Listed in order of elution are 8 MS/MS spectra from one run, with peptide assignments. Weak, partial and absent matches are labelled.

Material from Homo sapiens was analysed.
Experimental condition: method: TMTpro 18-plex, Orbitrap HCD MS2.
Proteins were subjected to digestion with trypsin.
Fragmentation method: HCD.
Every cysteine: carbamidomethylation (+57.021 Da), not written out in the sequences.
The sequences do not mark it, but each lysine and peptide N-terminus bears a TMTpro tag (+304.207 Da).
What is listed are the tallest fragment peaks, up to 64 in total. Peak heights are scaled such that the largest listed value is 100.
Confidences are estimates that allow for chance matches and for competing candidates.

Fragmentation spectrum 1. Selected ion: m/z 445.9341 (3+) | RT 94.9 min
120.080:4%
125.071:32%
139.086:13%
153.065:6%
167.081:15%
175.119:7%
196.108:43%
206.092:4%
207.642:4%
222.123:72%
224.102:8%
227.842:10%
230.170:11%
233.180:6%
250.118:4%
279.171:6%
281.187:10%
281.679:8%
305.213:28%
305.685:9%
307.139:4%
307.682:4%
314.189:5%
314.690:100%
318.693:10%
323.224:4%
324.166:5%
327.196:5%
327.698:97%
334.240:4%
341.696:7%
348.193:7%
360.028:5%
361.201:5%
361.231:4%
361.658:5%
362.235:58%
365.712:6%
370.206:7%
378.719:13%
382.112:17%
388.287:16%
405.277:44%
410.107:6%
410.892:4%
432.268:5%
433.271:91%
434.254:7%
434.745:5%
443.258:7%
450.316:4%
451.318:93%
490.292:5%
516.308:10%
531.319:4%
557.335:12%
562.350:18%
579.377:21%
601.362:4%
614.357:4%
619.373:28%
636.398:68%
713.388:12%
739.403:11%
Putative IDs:
1. HATSSPK, probability 35%
2. PPSNGGAK, probability 10%
The evidence is split between these peptides.
Interpreted peaks under the best match: 305.213 (whole tag), 307.682 (b3^2), 451.318 (y1), 614.357 (b3)

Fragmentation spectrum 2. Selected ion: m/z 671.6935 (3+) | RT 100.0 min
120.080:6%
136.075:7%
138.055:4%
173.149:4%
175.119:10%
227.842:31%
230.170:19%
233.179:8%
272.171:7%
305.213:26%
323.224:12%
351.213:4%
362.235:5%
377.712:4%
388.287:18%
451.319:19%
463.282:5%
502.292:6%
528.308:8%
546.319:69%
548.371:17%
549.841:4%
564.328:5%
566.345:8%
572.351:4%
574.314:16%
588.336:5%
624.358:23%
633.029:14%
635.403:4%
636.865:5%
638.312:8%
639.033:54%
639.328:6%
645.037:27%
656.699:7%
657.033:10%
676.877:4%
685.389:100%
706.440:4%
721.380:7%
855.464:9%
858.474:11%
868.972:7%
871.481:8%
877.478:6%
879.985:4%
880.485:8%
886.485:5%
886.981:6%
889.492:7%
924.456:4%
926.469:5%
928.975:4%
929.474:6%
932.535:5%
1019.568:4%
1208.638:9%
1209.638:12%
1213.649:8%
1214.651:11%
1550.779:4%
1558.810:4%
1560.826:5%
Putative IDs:
1. GTT(ph)PPRSPEASPK, probability 98%
Mods: phosphorylation on T3
Molecular formula: C72[13C]14H144N19[15N]4O29P
Explained intensity: 44%
Bond coverage: 11 of 12
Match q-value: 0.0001
From protein: Junctophilin-1 (JPH1, Q9HDC5)
Location: 459-471
Order not shown by the fragments: P8-E9
Interpreted peaks: 305.213 (whole tag), 351.213 (int(PPR)), 362.235 (b1), 451.319 (y1), 463.282 (b2), 546.319 (b3-98), 548.371 (y2), 588.336 (y8^2), 635.403 (y3), 636.865 (y9^2), 639.033 (p-98^3), 676.877 (y10-17^2), 685.389 (y10^2), 706.440 (y4), 932.535 (y6), 1019.568 (y7), 1550.779 (y11)

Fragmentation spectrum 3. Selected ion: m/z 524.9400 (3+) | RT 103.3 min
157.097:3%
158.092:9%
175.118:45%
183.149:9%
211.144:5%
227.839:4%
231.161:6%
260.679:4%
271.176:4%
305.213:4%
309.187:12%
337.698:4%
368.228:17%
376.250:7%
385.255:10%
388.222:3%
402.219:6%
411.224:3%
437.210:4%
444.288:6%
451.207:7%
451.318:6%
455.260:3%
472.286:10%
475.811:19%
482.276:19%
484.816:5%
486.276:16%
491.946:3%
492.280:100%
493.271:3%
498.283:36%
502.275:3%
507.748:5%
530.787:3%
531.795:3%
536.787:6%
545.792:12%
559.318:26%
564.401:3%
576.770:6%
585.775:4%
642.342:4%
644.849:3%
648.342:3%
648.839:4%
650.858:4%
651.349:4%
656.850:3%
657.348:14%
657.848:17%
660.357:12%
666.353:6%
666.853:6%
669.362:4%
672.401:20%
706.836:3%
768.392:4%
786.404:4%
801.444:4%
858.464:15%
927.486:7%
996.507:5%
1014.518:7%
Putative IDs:
1. RSS(ph)GELSSPLR, probability 85%
2. RS(ph)SGELSSPLR, probability 10%
Same sequence; the site is what is uncertain.
Mods: phosphorylation on S3
Molecular formula: C56[13C]7H111N18[15N]2O24P
Explained intensity: 58%
Bond coverage: 8 of 10
From protein: Scavenger receptor class F member 1 (SCARF1, Q14162)
Location: 604-614
Order not shown by the fragments: S2-S3, P9-L10
Interpreted peaks under the best match: 158.092 (y1-17), 175.118 (y1), 183.149 (int(PL-28)), 211.144 (int(PL)), 231.161 (b1^2), 271.176 (y2-17), 305.213 (whole tag), 309.187 (b3-98^2), 337.698 (b4-98^2), 368.228 (y3-17), 385.255 (y3), 402.219 (b5-98^2), 451.207 (b5^2), 455.260 (y4-17), 472.286 (y4), 492.280 (p-98^3), 502.275 (b7-98^2), 507.748 (b6^2), 545.792 (b8-98^2), 559.318 (y5), 585.775 (b8-18^2), 650.858 (b10-98^2), 672.401 (y6), 801.444 (y7), 858.464 (y8), 927.486 (y9-98), 1014.518 (y10-98)

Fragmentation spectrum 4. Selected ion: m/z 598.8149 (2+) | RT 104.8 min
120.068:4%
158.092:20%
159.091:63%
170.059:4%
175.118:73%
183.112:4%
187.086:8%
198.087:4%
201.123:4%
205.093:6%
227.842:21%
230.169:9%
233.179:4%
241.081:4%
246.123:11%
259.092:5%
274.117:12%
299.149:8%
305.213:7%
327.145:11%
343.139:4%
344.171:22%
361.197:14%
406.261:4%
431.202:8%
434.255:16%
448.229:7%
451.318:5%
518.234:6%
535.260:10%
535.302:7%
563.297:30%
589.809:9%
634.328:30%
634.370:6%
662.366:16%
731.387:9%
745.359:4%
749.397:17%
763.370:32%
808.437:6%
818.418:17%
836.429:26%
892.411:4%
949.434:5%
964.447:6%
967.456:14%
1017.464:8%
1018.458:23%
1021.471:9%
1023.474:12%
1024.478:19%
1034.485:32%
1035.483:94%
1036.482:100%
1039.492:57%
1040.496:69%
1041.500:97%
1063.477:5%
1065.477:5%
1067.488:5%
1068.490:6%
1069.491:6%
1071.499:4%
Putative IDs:
1. EEVSSWR, probability 99%
Mods: only the fixed ones
Molecular formula: C46[13C]7H82N12[15N]2O17
Explained intensity: 39%
Bond coverage: 6 of 6
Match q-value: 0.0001
From protein: Eukaryotic translation initiation factor 3 subunit A (EIF3A, Q14152)
Location: 1305-1311
Order not shown by the fragments: none
Interpreted peaks: 158.092 (y1-17), 159.091 (imm W), 175.118 (y1), 305.213 (whole tag), 344.171 (y2-17), 361.197 (y2), 406.261 (a1), 431.202 (y3-17), 434.255 (b1), 448.229 (y3), 518.234 (y4-17), 535.260 (y4), 535.302 (a2), 563.297 (b2), 589.809 (p-18^2), 634.328 (y5), 634.370 (a3), 662.366 (b3), 731.387 (b4-18), 745.359 (y6-18), 749.397 (b4), 763.370 (y6), 808.437 (a5), 818.418 (b5-18), 836.429 (b5)

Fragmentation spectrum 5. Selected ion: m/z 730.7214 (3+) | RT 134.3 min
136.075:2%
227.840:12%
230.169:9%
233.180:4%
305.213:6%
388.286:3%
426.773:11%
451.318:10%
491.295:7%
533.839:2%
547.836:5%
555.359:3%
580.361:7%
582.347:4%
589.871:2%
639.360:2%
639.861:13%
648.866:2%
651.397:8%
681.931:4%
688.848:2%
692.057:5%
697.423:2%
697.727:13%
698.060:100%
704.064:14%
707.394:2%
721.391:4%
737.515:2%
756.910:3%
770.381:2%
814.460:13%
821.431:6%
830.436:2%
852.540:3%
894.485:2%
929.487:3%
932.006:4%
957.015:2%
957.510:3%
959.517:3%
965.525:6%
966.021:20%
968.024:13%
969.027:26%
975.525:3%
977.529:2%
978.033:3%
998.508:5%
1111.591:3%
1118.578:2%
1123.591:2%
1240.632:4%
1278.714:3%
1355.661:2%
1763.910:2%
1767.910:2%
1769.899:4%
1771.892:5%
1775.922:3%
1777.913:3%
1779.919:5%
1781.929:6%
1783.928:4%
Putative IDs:
1. KDELS(ph)DYAEK, probability 99%
Mods: phosphorylation on S5
Molecular formula: C75[13C]21H156N15[15N]6O33P
Explained intensity: 53%
Bond coverage: 9 of 9
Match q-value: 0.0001
From protein: Transcriptional regulator ATRX (ATRX, P46100)
Location: 1057-1066
Order not shown by the fragments: none
Interpreted peaks: 136.075 (imm Y), 305.213 (whole tag), 426.773 (b2^2), 451.318 (y1), 491.295 (b3^2), 547.836 (b4^2), 580.361 (y2), 582.347 (b5-98^2), 639.861 (b6-98^2), 651.397 (y3), 688.848 (b6^2), 698.060 (p-98^3), 721.391 (b7-98^2), 737.515 (b1), 756.910 (b8-98^2), 770.381 (b7^2), 814.460 (y4), 821.431 (b9-98^2), 852.540 (b2), 929.487 (y5), 998.508 (y6-98), 1111.591 (y7-98), 1240.632 (y8-98), 1278.714 (b6-98), 1355.661 (y9-98)

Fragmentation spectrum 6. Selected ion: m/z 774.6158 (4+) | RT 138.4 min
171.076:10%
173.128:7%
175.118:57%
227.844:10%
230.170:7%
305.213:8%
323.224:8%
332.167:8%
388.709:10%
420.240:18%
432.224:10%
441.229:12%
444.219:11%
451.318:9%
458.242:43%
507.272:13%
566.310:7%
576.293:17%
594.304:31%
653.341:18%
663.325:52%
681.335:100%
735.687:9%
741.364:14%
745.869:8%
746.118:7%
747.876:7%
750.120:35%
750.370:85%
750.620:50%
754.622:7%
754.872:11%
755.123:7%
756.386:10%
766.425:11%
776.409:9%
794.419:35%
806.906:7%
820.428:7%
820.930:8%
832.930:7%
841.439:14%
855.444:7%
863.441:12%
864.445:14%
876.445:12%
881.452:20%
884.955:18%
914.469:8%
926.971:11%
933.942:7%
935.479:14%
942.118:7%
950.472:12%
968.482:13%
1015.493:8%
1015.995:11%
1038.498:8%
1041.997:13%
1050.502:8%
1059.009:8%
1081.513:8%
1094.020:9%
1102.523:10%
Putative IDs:
1. DSSSLSSCTSGILEERS(ph)PAFRGPDR, probability 99%
Mods: phosphorylation on S17
Molecular formula: C118[13C]7H205N36[15N]2O49PS
Explained intensity: 73%
Bond coverage: 11 of 24
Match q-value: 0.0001
From protein: Cdc42 effector protein 4 (CDC42EP4, Q9H3Q1)
Location: 306-330
Order not shown by the fragments: C8-T9, S10-S17, P18-R21, G22-D24
Interpreted peaks: 175.118 (y1), 305.213 (whole tag), 420.240 (b1), 444.219 (y4), 458.242 (y8^2), 507.272 (b2), 566.310 (a3), 576.293 (b3-18), 594.304 (b3), 653.341 (a4), 663.325 (b4-18), 681.335 (b4), 750.120 (p-98^4), 750.370 (p-98^4 13C), 750.620 (p-98^4 13C2), 756.386 (y13-98^2), 766.425 (a5), 776.409 (b5-18), 794.419 (b5), 841.439 (y15-98^2), 863.441 (b6-18), 881.452 (b6), 884.955 (y16-98^2), 933.942 (y16^2), 935.479 (y17-98^2), 950.472 (b7-18), 968.482 (b7), 1015.493 (y18-98^2), 1015.995 (y18-98^2 13C), 1041.997 (b17-98^2), 1059.009 (y19-98^2), 1102.523 (y20-98^2)

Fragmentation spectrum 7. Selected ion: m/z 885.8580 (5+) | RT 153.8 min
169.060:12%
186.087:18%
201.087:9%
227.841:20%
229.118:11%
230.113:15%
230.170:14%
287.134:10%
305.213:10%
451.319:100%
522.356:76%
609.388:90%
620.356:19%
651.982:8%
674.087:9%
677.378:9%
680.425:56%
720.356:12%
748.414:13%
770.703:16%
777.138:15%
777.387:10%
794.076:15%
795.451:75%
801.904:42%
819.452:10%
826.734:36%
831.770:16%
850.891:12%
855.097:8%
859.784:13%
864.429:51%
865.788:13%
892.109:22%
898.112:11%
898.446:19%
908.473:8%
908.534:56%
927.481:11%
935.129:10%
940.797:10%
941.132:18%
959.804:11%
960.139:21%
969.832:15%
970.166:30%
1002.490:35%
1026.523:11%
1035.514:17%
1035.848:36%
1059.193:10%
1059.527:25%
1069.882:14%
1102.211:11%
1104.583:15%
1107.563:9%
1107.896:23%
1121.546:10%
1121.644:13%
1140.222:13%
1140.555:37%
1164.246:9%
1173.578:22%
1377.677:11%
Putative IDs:
1. SLDGAAAVDSADRS(ph)PRPTSAPAITQGQVAEGGVLDASAK, probability 95%
Mods: phosphorylation on S14
Molecular formula: C171[13C]14H309N50[15N]4O68P
Explained intensity: 77%
Bond coverage: 25 of 38
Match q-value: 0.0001
From protein: Protein 4.1 (EPB41, P11171)
Location: 542-580
Order not shown by the fragments: S1-D3, A7-D9, S10-D12, R13-S14, P15-R16, P17-A20, P21-A22
Interpreted peaks: 186.087 (int(QG)), 201.087 (int(AE)), 229.118 (int(LD)), 230.113 (int(TQ)), 287.134 (int(TQG)), 305.213 (whole tag), 451.319 (y1), 522.356 (y2), 609.388 (y3), 620.356 (b3), 651.982 (b16^3), 677.378 (b4), 680.425 (y4), 748.414 (b5), 770.703 (b20^3), 795.451 (y5), 801.904 (b14-98^2), 819.452 (b6), 826.734 (b22^3), 850.891 (b14^2), 864.429 (b23^3), 898.112 (b24^3), 898.446 (b24^3 13C), 908.534 (y6), 940.797 (b25^3), 941.132 (b25^3 13C), 959.804 (b26^3), 960.139 (b26^3 13C), 1002.490 (b27^3), 1035.514 (b28^3), 1035.848 (b28^3 13C), 1059.193 (b29^3), 1059.527 (b29^3 13C), 1102.211 (b30^3), 1104.583 (b9), 1107.896 (y30^3), 1121.644 (y9), 1140.222 (b32^3), 1140.555 (b32^3 13C), 1377.677 (b12)

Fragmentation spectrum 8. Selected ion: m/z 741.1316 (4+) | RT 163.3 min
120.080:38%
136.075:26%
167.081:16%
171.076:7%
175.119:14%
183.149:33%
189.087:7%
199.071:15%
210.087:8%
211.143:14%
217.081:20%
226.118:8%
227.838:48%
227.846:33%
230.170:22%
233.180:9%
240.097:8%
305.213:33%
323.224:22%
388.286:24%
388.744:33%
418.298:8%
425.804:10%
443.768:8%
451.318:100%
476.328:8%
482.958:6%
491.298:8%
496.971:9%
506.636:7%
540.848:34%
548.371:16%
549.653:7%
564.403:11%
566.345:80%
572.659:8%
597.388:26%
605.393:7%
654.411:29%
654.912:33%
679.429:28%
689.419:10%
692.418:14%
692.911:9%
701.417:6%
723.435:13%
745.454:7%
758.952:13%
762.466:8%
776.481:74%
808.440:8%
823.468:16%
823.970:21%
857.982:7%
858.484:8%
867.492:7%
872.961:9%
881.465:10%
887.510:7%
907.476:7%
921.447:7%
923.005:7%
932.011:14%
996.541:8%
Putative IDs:
1. IKTELNS(ph)S(ph)AESEQPLDK, probability 40%
2. IKTELNSS(ph)AES(ph)EQPLDK, probability 35%
3. IKTELNS(ph)SAES(ph)EQPLDK, probability 25%
Same sequence; the site is what is uncertain.
From protein: PAX3- and PAX7-binding protein 1 (PAXBP1, Q9Y5B6)
Location: 148-164
Interpreted peaks under the best match: 305.213 (whole tag), 388.744 (y4^2), 418.298 (b1), 425.804 (b2^2), 443.768 (y5-18^2), 451.318 (y1), 476.328 (b3^2), 540.848 (b4^2), 566.345 (y2), 597.388 (b5^2), 654.411 (b6^2), 654.912 (b6^2 13C), 679.429 (y3), 776.481 (y4), 887.510 (y5-17), 921.447 (b10^2)